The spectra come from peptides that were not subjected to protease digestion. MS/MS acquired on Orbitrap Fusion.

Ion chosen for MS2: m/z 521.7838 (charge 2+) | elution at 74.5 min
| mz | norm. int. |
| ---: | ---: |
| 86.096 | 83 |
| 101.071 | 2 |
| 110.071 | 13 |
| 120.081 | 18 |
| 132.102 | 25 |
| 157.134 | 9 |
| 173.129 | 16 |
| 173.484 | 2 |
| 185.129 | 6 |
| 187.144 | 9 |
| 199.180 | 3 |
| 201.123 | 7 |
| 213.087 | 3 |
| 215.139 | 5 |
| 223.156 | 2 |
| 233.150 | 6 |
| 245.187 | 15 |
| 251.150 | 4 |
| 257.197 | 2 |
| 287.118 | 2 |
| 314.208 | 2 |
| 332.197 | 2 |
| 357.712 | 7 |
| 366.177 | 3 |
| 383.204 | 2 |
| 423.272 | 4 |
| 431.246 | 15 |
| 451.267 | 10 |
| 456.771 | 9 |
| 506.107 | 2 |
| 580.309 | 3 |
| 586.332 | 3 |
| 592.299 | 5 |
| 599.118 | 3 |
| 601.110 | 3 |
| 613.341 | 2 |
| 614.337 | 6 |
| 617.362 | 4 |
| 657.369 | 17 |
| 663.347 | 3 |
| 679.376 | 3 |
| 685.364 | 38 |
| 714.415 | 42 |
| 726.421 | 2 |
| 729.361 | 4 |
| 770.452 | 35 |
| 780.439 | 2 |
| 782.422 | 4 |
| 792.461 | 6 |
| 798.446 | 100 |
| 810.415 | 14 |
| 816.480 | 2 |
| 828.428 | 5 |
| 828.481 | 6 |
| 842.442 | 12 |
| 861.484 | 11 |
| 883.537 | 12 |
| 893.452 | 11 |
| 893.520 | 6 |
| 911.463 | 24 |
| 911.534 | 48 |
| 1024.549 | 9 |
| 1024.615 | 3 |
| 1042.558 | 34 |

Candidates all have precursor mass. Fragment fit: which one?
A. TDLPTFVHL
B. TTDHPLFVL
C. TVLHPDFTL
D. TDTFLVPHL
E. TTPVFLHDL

Choice C (TVLHPDFTL).

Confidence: almost certain, 99%
Fragment annotation: 132.102 = y1 | 233.150 = y2 | 592.299 = y5 | 729.361 = y6 | 842.442 = y7 | 201.123 = b2 | 314.208 = b3 | 451.267 = b4 | 663.347 = b6 | 810.415 = b7 | 911.463 = b8 | 215.139 = y2-H2O | 893.452 = b8-H2O | 173.129 = a2 | 423.272 = a4 | 782.422 = a7 | 1042.558 = parent | 86.096 = immonium L/I | 110.071 = immonium H | 120.081 = immonium F